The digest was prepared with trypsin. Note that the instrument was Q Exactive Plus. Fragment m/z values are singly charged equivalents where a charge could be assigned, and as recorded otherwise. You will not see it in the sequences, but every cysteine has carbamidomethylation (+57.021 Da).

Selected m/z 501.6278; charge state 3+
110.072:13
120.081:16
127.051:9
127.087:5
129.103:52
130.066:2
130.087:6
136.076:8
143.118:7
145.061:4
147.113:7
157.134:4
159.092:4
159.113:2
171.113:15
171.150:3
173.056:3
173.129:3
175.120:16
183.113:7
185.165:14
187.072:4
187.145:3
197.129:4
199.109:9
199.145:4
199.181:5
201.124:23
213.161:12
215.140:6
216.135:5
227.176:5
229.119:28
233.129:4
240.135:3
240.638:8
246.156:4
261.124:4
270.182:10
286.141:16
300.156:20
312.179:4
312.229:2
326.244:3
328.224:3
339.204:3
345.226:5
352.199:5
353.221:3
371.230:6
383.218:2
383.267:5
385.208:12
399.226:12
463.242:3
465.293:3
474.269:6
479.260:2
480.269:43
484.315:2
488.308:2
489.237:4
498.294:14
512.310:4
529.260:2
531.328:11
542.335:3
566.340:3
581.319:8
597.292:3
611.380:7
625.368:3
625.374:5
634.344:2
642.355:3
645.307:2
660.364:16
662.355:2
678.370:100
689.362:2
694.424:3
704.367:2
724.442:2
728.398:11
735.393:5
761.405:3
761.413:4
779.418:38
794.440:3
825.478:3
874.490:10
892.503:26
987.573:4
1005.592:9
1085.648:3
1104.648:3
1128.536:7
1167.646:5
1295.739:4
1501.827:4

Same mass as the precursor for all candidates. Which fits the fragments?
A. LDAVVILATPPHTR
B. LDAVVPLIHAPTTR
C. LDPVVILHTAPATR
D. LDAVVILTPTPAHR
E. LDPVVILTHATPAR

The peptide is LDAVVILTPTPAHR (D). b and y ions matched to peaks: 10 for A, 8 for B, 2 for C, 16 for D and 3 for E.

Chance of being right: 0.99
Fragment matches: 175.12 is y1, 312.18 is y2, 383.22 is y3, 480.27 is y4, 240.64 is y4 2+, 581.32 is y5, 678.37 is y6, 779.42 is y7, 892.50 is y8, 1005.59 is y9, 1104.65 is y10, 229.12 is b2, 300.16 is b3, 399.23 is b4, 498.29 is b5, 611.38 is b6, 463.24 is y4-NH3, 660.36 is y6-H2O, 761.41 is y7-H2O, 874.49 is y8-H2O, 987.57 is y9-H2O, 201.12 is a2, 371.23 is a4, 143.12 is int. AV-CO, 171.11 is int. AV, 171.15 is int. VV-CO, 185.17 is int. VI-CO, 187.07 is int. DA, 187.15 is int. LT-CO, 197.13 is int. LT-H2O, 199.11 is int. TP, 199.15 is int. VV, 199.18 is int. IL-CO, 213.16 is int. VI, 215.14 is int. LT, 227.18 is int. IL, 270.18 is int. AVV, 286.14 is int. DAV, 312.23 is int. VVI, 326.24 is int. VIL, 328.22 is int. ILT, 383.27 is int. AVVI, 385.21 is int. DAVV, 110.07 is immonium H